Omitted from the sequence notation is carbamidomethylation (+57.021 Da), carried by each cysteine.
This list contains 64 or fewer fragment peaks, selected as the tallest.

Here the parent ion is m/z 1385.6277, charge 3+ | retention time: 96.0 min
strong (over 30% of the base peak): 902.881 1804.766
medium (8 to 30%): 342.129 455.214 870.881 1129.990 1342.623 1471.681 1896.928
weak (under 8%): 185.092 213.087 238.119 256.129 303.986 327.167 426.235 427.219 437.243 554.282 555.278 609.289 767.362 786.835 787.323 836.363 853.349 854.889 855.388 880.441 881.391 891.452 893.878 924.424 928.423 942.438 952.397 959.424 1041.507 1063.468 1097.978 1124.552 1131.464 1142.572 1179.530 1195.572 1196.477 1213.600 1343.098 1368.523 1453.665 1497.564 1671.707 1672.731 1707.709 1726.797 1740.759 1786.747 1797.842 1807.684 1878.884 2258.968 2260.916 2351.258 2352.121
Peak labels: 952.397 = y(8)+; 1196.477 = y(10)+; 1368.523 = y(12)+; 1497.564 = y(13)+; 1707.709 = y(15)+; 1804.766 = y(16)+; 902.881 = y(16)++; 959.424 = y(17)++; 2258.968 = y(20)+; 1129.990 = y(20)++; 1179.530 = y(21)++; 1671.707 = y(31)++; 942.438 = b(9)+; 1041.507 = b(10)+; 1142.572 = b(11)+; 1213.600 = b(12)+; 1342.623 = b(13)+; 1471.681 = b(14)+; 1726.797 = b(17)+; 1797.842 = b(18)+; 1896.928 = b(19)+; 1740.759 = y(16)-CH4SO+; 1786.747 = y(16)-H2O+; 870.881 = y(16)-CH4SO++; 893.878 = y(16)-H2O++; 924.424 = b(9)-H2O+; 1124.552 = b(11)-H2O+; 1195.572 = b(12)-H2O+; 1453.665 = b(14)-H2O+; 1878.884 = b(19)-H2O+; 185.092 = int PS; 213.087 = int PD; 238.119 = int PSA-H2O; 256.129 = int PSA; 327.167 = int PSAA; 342.129 = int PDE; 426.235 = int PSAAV; 437.243 = int EIPP; 455.214 = int PDEI; 609.289 = int PPLEGD
Best hit: LGLGIDEDEVTAEEPSAAVPDEIPPLEGDEDASRM[+15.9949]EEVD
Probability: 90%
Modified residues: oxidation on M35
Theoretical neutral mass: 4153.8533 Da
Share of listed intensity explained: 82%
Bonds covered: 17 of 38
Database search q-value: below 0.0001
Protein: Heat shock protein HSP 90-beta (HSP90AB1, Q76LV1)
Protein positions: 686-724
Organism: Bos taurus
Order not shown by the fragments: L1-D8, P15-A17, P20-E22, P25-L26, G28-D29, E30-D31, A32-D39

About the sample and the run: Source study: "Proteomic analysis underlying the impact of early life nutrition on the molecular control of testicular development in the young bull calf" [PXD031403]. Species: Bos taurus. Experimental condition: material: testes parenchyma. Proteolysis was carried out with trypsin. The measurements used Q Exactive as the mass spectrometer and HCD for fragmentation.